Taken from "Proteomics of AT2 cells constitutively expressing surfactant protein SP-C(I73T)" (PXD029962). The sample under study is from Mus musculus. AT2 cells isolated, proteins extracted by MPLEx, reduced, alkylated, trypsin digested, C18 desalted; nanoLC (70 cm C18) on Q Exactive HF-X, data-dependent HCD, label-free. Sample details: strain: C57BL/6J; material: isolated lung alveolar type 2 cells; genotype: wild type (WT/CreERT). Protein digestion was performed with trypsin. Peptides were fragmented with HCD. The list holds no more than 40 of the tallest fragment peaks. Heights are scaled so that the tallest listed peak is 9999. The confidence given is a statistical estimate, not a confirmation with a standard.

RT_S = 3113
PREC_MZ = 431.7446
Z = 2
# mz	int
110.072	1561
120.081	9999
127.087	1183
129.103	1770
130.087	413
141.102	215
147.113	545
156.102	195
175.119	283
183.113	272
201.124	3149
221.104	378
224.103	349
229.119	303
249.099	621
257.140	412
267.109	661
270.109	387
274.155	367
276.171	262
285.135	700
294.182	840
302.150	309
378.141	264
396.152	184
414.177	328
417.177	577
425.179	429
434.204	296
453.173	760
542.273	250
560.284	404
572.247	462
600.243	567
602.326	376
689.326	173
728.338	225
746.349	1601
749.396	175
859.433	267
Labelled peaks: immonium F = 120.081, y1 = 175.119, y4-H2O++ = 257.140, y5 = 602.326, y6 = 749.396
Top candidate: IFAQLDR
Match confidence: 0.65
Next best: something unlisted (0.35)
Observed mass: 861.475 Da